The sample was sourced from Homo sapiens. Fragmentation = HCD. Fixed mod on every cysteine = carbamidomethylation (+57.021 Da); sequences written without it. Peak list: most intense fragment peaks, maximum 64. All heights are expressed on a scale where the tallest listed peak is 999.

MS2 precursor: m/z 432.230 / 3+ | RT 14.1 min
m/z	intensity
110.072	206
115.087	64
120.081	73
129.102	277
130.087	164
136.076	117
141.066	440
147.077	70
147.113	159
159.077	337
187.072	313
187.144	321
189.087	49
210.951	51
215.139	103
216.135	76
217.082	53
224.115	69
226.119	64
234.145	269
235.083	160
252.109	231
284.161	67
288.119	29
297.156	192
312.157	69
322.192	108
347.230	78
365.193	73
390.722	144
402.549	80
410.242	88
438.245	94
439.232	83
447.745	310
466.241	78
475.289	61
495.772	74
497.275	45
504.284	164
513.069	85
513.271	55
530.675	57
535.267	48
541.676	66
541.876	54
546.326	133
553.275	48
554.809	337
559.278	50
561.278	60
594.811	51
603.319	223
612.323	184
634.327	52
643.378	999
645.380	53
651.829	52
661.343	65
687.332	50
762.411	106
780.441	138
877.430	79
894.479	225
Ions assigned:
147.113 → y1
234.145 → y2
347.230 → y3
475.289 → y4
546.326 → y5
643.378 → y6
322.192 → y6^2
780.441 → y7
390.722 → y7^2
894.479 → y8
447.745 → y8^2
504.284 → y9^2
554.809 → y10^2
612.323 → y11^2
187.072 → b2
288.119 → b3
129.102 → y1-H2O
130.087 → y1-NH3
216.135 → y2-H2O
439.232 → y8-NH3^2
495.772 → y9-NH3^2
603.319 → y11-H2O^2
159.077 → a2
187.144 → int. TI-CO
189.087 → int. DT-CO
215.139 → int. TI
217.082 → int. DT
224.115 → int. NH-CO
252.109 → int. NH
297.156 → int. PAQ
365.193 → int. INH
410.242 → int. PAQL
466.241 → int. TINH
497.275 → int. PAQLS
110.072 → immonium H
Match: ADTINHPAQLSK
How sure: firm, 99%
Formula: C55H91N17O19
Calculated mass: 1293.6677 Da
Intensity explained: 73%
Bonds covered: 11 of 11
Precursor neutral mass: 1293.668 Da
Residues whose order the peaks leave open: none